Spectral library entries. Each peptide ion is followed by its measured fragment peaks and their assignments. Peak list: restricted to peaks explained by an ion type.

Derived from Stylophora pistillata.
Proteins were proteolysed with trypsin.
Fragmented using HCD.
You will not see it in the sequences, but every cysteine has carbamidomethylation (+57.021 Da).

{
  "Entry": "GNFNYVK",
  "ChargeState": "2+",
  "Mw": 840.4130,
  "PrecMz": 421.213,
  "x": [120.081,129.102,130.086,136.076,144.077,147.113,155.045,172.072,234.124,246.181,250.117,262.119,278.113,302.112,377.180,409.244,416.158,425.180,506.262,523.286,579.220,653.332,670.356,767.373],
  "intensity": [5337,3726,6943,2632,889,10000,4946,5176,930,3716,479,3694,1197,510,1136,4272,1648,3977,1589,4280,343,388,7471,374],
  "label": ["Imm-F","y1-H2O","y1-NH3","Imm-Y","a2","y1","b2-NH3","b2","int(NF-CO)","y2","int(NY-CO)","int(NF)","int(NY)","b3-NH3","int(NYV)","y3","b4-NH3","int(FNY)","y4-NH3","y4","b5-NH3","y5-NH3","y5","y6-NH3"]
}
Probability correct: 0.99